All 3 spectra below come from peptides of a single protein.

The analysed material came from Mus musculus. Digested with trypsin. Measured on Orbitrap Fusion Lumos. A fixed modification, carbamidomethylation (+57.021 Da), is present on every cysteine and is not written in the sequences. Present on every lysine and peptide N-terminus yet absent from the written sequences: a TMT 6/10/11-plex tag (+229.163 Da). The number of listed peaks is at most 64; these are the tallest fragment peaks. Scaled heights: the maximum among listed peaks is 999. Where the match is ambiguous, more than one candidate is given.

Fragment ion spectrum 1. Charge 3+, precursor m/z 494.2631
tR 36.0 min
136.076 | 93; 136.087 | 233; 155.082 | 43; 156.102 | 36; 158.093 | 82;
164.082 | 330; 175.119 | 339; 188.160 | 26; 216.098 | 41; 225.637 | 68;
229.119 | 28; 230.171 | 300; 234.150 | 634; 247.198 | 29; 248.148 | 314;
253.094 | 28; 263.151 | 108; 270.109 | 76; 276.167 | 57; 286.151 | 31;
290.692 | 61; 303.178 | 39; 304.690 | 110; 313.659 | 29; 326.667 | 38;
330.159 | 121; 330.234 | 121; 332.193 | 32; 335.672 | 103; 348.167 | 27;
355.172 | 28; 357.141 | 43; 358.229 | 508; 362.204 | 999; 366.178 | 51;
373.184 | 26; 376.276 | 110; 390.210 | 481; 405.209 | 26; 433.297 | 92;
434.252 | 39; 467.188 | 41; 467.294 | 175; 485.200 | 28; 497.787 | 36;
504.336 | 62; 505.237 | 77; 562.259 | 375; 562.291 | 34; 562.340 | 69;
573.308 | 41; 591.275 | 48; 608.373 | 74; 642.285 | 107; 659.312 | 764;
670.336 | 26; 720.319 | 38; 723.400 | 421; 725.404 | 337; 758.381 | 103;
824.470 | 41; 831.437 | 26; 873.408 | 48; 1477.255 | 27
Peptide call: QHLDVPGDSQR (high)
Peak annotations: 175.119 (y1); 303.178 (y2); 390.210 (y3); 505.237 (y4); 562.259 (y5); 659.312 (y6); 330.159 (y6^2); 758.381 (y7); 873.408 (y8); 358.229 (b1); 248.148 (b2^2); 608.373 (b3); 304.690 (b3^2); 723.400 (b4); 362.204 (b4^2); 158.093 (y1-17); 286.151 (y2-17); 373.184 (y3-17); 642.285 (y6-17); 330.234 (a1); 467.294 (a2); 155.082 (int(PG)); 216.098 (int(SQ)); 229.119 (int(LD)); 270.109 (int(PGD)); 357.141 (int(PGDS)); 366.178 (int(HLD)); 485.200 (int(PGDSQ)); 230.171 (intact tag)

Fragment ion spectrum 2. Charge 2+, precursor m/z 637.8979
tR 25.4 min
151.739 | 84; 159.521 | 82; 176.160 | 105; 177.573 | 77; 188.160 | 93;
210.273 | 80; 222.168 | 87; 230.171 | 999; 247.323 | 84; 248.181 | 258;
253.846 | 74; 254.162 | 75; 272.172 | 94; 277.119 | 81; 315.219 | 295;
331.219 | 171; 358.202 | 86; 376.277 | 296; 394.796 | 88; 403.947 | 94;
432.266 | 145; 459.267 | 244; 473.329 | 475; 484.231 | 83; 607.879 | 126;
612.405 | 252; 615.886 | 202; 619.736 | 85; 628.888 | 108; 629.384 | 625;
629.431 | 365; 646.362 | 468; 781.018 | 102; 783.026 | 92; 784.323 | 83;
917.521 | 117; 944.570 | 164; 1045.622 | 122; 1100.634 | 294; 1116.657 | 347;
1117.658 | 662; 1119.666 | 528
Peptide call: TTVDRPK (high)
Peak annotations: 376.277 (y1); 473.329 (y2); 629.431 (y3); 944.570 (y6); 331.219 (b1); 432.266 (b2); 646.362 (b4); 612.405 (y3-17); 628.888 (parent-18^2); 629.384 (parent-17^2); 230.171 (intact tag)

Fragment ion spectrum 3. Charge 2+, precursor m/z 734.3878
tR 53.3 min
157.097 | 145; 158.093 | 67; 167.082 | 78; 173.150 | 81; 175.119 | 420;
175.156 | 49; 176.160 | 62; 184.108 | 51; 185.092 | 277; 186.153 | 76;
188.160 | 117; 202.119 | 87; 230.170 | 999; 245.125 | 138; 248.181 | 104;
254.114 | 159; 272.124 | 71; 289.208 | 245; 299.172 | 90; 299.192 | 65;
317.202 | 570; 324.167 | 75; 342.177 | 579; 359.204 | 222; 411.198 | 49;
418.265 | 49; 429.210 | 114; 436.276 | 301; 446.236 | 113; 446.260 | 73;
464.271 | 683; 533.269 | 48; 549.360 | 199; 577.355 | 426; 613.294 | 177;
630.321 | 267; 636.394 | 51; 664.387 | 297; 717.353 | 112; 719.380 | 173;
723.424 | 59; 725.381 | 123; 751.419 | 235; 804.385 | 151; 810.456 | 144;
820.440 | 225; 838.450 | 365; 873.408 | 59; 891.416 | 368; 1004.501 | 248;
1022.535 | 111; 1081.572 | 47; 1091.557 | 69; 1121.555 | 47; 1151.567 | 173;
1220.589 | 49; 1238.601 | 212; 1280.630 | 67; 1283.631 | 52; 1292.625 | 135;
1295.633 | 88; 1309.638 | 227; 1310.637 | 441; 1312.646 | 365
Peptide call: SFISSSPSSPSR (high)
Peak annotations: 175.119 (y1); 359.204 (y3); 446.236 (y4); 533.269 (y5); 630.321 (y6); 717.353 (y7); 804.385 (y8); 891.416 (y9); 1004.501 (y10); 1151.567 (y11); 317.202 (b1); 464.271 (b2); 577.355 (b3); 664.387 (b4); 751.419 (b5); 838.450 (b6); 1022.535 (b8); 158.093 (y1-17); 245.125 (y2-17); 342.177 (y3-17); 429.210 (y4-17); 613.294 (y6-17); 873.408 (y9-18); 446.260 (b2-18); 820.440 (b6-18); 1091.557 (b9-18); 289.208 (a1); 436.276 (a2); 549.360 (a3); 636.394 (a4); 723.424 (a5); 810.456 (a6); 725.381 (parent-18^2); 157.097 (int(SP-28)); 167.082 (int(SP-18)); 185.092 (int(SP)); 254.114 (int(SSP-18)); 272.124 (int(SSP)); 230.170 (intact tag)

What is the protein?
Sorbin and SH3 domain-containing protein 2 (Sorbs2, Q3UTJ2).

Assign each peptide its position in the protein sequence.
TTVDRPK (189-195), SFISSSPSSPSR (374-385), QHLDVPGDSQR (420-430).

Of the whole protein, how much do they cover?
The covered part amounts to 30 of 1180 residues (3%).